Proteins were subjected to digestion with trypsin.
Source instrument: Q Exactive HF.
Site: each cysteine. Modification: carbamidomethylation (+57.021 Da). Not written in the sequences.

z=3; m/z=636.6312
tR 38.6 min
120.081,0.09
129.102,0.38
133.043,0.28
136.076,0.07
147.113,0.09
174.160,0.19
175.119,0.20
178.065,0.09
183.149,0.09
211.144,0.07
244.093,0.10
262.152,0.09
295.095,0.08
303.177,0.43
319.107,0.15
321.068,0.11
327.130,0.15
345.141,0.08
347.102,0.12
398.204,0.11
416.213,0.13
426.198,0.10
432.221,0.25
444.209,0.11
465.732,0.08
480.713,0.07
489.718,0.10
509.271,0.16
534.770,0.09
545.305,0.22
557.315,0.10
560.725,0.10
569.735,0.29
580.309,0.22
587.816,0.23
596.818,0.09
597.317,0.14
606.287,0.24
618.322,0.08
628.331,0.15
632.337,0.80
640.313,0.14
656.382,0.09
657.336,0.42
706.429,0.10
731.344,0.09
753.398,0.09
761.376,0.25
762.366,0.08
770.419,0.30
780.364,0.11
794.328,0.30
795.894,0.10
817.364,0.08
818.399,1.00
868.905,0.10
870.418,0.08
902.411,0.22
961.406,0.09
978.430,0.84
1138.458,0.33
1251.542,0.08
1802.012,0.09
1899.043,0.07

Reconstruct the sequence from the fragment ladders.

The precursor ion at m/z 636.6312 carries charge 3+, so its neutral mass is 1906.872 Da.

Reading from the C-terminal end, the y series starts at water plus a proton (19.018):
y1 175.119: +156.101 = R
y2 303.177: +128.058 = Q
y3 432.221: +129.044 = E
y4 545.305: +113.084 = L/I
y5 632.337: +87.032 = S
y6 761.376: +129.039 = E
y7 818.399: +57.023 = G
y8 978.430: +160.031 = C(+57.02)
y9 1138.458: +160.028 = C(+57.02)
y10 1251.542: +113.084 = L/I
The last y ion falls 656.34 short of MH+, which corresponds to a gap, not read here

Stepping through the b ions from the N-terminus, beginning from a proton (1.007):
b? 319.107: +318.100 = a gap, not read here
b? 657.336: +338.229 = a gap, not read here
b? 770.419: +113.083 = L/I

Reading, N- to C-terminus: [318.100 Da][338.229 Da]LCCGESLEQR (unresolved stretches are given as masses). L is written for L/I.

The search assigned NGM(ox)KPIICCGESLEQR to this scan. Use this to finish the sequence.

318.100 = NGM(ox) (calculated 318.100)
338.229 = KPI (calculated 338.232)
Peptide mass: 1906.870 Da (calculated).

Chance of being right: 99%
Ion assignments: 133.043 (immonium C(cam)), 175.119 (y1), 183.149 (internal PI-CO), 211.144 (internal PI), 303.177 (y2), 319.107 (b3), 321.068 (internal CC), 347.102 (internal CGE), 432.221 (y3), 465.732 (b8²⁺), 480.713 (y8-H2O²⁺), 489.718 (y8²⁺), 545.305 (y4), 560.725 (y9-H2O²⁺), 569.735 (y9²⁺), 632.337 (y5), 640.313 (b6-NH3), 657.336 (b6), 706.429 (b7-CH4SO), 731.344 (y12²⁺), 753.398 (b7-NH3), 761.376 (y6), 770.419 (b7), 818.399 (y7), 868.905 (y14²⁺), 961.406 (y8-NH3), 978.430 (y8), 1138.458 (y9), 1251.542 (y10)